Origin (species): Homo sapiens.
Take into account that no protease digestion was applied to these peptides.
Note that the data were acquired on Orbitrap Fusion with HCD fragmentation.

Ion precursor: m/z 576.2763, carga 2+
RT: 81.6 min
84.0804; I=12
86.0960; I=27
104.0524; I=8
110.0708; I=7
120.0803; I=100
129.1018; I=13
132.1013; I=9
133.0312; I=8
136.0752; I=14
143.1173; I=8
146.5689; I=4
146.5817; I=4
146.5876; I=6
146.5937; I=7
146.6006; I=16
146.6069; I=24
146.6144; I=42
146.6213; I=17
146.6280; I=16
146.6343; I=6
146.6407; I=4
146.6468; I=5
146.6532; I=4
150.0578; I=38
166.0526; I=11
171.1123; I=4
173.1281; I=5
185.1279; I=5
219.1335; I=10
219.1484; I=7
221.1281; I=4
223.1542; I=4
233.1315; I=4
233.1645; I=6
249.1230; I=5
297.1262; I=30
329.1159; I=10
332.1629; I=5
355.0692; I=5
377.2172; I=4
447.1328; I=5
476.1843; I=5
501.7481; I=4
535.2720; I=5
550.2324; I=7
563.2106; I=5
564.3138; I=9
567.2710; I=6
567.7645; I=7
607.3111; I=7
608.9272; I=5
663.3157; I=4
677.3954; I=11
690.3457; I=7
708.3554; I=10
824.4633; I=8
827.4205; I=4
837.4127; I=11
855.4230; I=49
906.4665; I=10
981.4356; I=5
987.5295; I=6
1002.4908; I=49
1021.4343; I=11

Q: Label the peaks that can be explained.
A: 150.06 [y1 +M], 297.13 [y2 +F], 377.22 [b3 +KTF], 607.31 [b5 +TE], 708.36 [b6 +T], 855.42 [b7 +F], 1002.49 [b8 +F], 501.75 [b8(2+)], 690.35 [b6-H2O], 837.41 [b7-H2O], 567.27 [p-H2O(2+)], 567.76 [p-NH3(2+)], 221.13 [TF-CO internal], 249.12 [TF internal], 84.08 [immonium K-NH3], 104.05 [immonium M], 120.08 [immonium F]

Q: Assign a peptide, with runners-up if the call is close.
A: KTFTETFFM - secure

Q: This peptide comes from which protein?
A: Rab GTPase-activating protein 1-like (RABGAP1L, Q5R372), residues 429 to 437.

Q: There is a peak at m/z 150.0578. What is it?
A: mz=150.0578; ion=y1; description=the last residue (M), charge 1+